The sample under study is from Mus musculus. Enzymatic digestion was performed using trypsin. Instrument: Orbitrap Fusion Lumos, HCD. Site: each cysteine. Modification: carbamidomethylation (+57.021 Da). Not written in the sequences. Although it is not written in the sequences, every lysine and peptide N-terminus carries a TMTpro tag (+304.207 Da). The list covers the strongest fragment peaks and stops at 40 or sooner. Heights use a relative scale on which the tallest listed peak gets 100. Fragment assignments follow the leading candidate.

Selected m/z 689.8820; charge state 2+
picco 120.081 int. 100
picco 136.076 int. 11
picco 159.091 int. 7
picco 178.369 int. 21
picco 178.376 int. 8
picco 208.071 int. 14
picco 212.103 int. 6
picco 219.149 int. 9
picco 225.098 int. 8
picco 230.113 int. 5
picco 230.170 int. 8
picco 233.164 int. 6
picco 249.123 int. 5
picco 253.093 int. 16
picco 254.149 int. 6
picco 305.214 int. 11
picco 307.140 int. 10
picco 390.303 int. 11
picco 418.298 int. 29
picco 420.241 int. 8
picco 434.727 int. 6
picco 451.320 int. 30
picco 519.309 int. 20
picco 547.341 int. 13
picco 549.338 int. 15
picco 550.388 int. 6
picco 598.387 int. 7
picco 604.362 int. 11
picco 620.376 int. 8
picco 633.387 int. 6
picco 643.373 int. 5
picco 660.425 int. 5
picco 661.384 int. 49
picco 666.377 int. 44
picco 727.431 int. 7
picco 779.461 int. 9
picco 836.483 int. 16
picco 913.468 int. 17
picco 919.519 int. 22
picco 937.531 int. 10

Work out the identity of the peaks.
b_1 at 420.241, b_2 at 519.309, b_3 at 666.377, b_4 at 779.461, b_5 at 836.483, b_6 at 937.531, b_6-H2O at 919.519, immonium F at 120.081, immonium Y at 136.076, cleaved tag at 305.214

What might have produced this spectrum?
1. DVFLGTFLY, 0.98

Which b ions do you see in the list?
b1, b2, b3, b4, b5 and b6.

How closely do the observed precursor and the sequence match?
Using the theoretical m/z of 689.8825, one obtains an error of -0.8 ppm.